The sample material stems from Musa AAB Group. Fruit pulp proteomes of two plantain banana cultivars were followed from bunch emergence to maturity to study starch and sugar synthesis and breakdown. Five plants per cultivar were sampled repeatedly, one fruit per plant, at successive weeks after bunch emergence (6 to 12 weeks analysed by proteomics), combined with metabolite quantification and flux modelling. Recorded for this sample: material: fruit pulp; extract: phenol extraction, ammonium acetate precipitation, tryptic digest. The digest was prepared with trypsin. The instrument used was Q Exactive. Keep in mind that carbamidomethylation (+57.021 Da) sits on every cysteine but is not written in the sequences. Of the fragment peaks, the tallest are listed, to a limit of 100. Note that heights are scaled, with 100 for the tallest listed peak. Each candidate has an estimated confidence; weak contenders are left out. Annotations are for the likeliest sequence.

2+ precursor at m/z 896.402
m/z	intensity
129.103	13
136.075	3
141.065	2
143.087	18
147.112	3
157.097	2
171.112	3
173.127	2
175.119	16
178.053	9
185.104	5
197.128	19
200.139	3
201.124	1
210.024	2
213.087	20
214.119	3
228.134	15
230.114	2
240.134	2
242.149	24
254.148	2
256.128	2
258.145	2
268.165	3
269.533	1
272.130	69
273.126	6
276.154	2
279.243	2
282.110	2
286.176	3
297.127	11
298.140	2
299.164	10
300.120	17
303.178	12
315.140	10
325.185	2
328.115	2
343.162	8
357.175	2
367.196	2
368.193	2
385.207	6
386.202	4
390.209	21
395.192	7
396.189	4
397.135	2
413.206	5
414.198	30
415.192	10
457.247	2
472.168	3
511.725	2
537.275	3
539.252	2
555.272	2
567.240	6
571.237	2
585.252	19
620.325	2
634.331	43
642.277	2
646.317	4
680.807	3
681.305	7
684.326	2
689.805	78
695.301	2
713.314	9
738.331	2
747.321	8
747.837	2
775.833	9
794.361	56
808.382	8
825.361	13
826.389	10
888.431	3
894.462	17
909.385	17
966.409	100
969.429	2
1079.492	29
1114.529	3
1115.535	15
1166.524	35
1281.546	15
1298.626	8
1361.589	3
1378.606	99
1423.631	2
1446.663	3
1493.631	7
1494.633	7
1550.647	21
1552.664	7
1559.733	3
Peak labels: 175.119 -> y1, 303.178 -> y2, 390.209 -> y3, 537.275 -> y4, 634.331 -> y5, 794.361 -> y6, 909.385 -> y7, 966.409 -> y8, 1079.492 -> y9, 1166.524 -> y10, 1281.546 -> y11, 1378.606 -> y12, 689.805 -> y12^2, 1493.631 -> y13, 747.321 -> y13^2, 1550.647 -> y14, 775.833 -> y14^2, 825.361 -> y15^2, 242.149 -> b3, 414.198 -> b5, 713.314 -> b8, 826.389 -> b9, 1361.589 -> y12-NH3, 680.807 -> y12-H2O^2, 396.189 -> b5-H2O, 695.301 -> b8-H2O, 808.382 -> b9-H2O, 386.202 -> a5, 129.103 -> int(VG-CO), 157.097 -> int(VG), 171.112 -> int(AV), 173.127 -> int(SL-CO), 201.124 -> int(SL), 213.087 -> int(DP), 228.134 -> int(AVG), 240.134 -> int(SLG-H2O), 258.145 -> int(SLG), 282.110 -> int(PDS-H2O), 300.120 -> int(PDS), 328.115 -> int(DPD), 343.162 -> int(AVGD), 413.206 -> int(PDSL), 585.252 -> int(PDSLGD), 1494.633 -> y13 iso1
Peptide: AAVGDPDSLGDCPFSQR (0.99)
Mods: only the fixed ones | Intensity explained: 71% | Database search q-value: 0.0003 | From protein: (wild Malaysian banana) hypothetical protein (GSMUA_02300.1, A0A804LAX4) | Observed mass: 1790.789 Da | Order not fixed by the main ion series: none